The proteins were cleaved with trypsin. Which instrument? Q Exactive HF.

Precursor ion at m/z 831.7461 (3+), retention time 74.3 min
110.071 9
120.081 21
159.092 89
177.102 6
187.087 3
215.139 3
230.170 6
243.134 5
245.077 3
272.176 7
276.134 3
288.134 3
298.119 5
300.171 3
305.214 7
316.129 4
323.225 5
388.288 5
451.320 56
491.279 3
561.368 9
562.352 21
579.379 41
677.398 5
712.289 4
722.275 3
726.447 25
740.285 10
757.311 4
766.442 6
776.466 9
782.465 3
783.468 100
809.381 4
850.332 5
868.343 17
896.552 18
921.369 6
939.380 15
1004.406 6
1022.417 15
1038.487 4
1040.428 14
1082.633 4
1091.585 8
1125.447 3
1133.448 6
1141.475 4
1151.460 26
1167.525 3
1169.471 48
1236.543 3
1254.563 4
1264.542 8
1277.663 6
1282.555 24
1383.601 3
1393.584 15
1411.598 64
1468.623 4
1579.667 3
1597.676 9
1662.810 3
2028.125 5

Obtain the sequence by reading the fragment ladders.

The precursor's neutral mass is 2492.216 Da, given m/z 831.7461 and charge 3+.

Stepping through the y ions from the C-terminus, beginning from water plus a proton (19.018):
y1 451.320: +432.302 = K(+304.21)
y2 579.379: +128.059 = Q
y3 726.447: +147.068 = F
y4 783.468: +57.021 = G
y5 896.552: +113.084 = L/I
y6 1082.633: +186.081 = W
Final y -> MH+: 1410.59 = a gap, left open

From the N-terminus, the b series, with one proton (1.007) as its origin:
b2 245.077: +244.070 = a gap consistent with D + E, or M(+15.99) + P
b? 740.285: +495.208 = a gap, left open
b? 868.343: +128.058 = Q
b? 939.380: +71.037 = A
b? 1040.428: +101.048 = T
b? 1169.471: +129.043 = E
b? 1282.555: +113.084 = L/I
b? 1411.598: +129.043 = E
b? 1597.676: +186.078 = W

What the steps support is <244.070><495.208>QATELEWLGFQK(tmtpro); they leave the rest open. L stands for leucine or isoleucine, which have the same mass.

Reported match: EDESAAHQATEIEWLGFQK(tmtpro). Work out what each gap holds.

244.070 = ED (calculated 244.070)
495.208 = ESAAH (calculated 495.208)
Its calculated mass is 2492.214 Da, and the precursor gives 2492.216.

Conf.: 0.99
Matched peaks:
783.468  y4
159.092  immonium W
1411.598  b13
451.320  y1
1169.471  b11
579.379  y2
1151.460  b11-18
726.447  y3
1282.555  b12
562.352  y2-17
120.081  immonium F
896.552  y5
868.343  b8
939.380  b9
1393.584  b13-18
1022.417  b10-18
1040.428  b10
740.285  b7
1597.676  b14
561.368  y2-18
110.071  immonium H
1264.542  b12-18
272.176  int WL-28
305.214  tag ion
766.442  y4-17
921.369  b9-18
850.332  b8-18
243.134  int EI
298.119  int EW-18
1254.563  a12
316.129  int EW
1141.475  a11
1082.633  y6
712.289  a7
1383.601  a13
300.171  int WL
1579.667  b14-18
276.134  int FQ
245.077  b2
722.275  b7-18
215.139  int EI-28
288.134  int EW-28